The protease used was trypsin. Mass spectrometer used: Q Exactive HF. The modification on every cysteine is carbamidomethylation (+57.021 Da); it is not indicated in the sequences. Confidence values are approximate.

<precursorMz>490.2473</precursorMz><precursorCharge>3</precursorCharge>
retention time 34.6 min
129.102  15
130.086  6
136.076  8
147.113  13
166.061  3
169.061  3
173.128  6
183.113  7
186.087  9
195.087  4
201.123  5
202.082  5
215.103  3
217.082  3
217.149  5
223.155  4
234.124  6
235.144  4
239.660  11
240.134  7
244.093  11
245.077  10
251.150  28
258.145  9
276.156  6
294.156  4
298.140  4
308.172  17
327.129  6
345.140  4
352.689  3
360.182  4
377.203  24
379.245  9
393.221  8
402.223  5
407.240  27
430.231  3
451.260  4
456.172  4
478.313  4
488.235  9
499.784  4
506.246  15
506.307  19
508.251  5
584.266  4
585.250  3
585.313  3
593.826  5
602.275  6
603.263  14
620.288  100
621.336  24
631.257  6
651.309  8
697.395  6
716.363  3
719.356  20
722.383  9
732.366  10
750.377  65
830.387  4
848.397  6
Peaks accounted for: 147.113 y1 +K, 276.156 y2 +E, 377.203 y3 +T, 506.246 y4 +E, 620.288 y5 +N, 719.356 y6 +V, 360.182 y6²⁺, 848.397 y7 +E, 251.150 b2 +LH, 308.172 b3 +G, 407.240 b4 +V, 506.307 b5 +V, 621.336 b6 +D, 750.377 b7 +E, 129.102 y1-H2O, 130.086 y1-NH3, 258.145 y2-H2O, 488.235 y4-H2O, 602.275 y5-H2O, 603.263 y5-NH3, 830.387 y7-H2O, 732.366 b7-H2O, 223.155 a2, 379.245 a4, 478.313 a5, 722.383 a7, 195.087 internal HG, 215.103 internal VD, 217.082 internal DE-CO, 244.093 internal NE, 245.077 internal DE, 294.156 internal HGV, 327.129 internal NET-H2O, 345.140 internal NET
Sequences that fit:
1. LHGVVDEVNETEK (prob. 0.99)
PTMs: none
Chemical formula: C62H101N17O24
Calculated monoisotopic mass: 1467.7205 Da
Precursor mass error: -0.3 ppm
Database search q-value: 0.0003
Measured neutral mass: 1467.720 Da